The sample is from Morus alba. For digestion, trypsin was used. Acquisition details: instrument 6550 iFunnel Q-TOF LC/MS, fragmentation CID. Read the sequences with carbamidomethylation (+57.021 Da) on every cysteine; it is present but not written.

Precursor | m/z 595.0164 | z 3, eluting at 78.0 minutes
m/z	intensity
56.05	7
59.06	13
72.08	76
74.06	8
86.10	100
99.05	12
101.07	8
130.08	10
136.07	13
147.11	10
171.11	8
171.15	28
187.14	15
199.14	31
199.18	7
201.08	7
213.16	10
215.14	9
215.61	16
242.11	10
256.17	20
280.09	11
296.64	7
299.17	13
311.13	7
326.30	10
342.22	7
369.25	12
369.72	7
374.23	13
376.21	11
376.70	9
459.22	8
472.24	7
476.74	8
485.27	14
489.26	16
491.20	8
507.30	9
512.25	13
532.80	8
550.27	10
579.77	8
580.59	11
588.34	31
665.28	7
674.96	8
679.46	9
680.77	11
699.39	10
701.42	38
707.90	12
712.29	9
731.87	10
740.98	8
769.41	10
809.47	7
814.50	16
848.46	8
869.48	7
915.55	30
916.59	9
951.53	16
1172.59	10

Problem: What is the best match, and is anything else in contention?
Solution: VVGLAAGSNVTLLVDQVK
Est. probability: 0.99

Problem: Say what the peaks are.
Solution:
72.08	imm V
86.10	imm L/I
101.07	imm Q
130.08	y1-NH3
147.11	y1
171.15	a2
199.14	b2
256.17	b3
369.25	b4
472.24	y4-NH3
489.26	y4
588.34	y5
699.39	y14-NH3^2+
701.42	y6
707.90	y14^2+
769.41	b9
814.50	y7
915.55	y8
951.53	b11-H2O

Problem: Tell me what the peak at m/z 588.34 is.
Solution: Ion y5 is the peak at m/z 588.34: the last 5 residues (VDQVK), charge 1+.

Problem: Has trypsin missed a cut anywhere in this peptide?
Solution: None.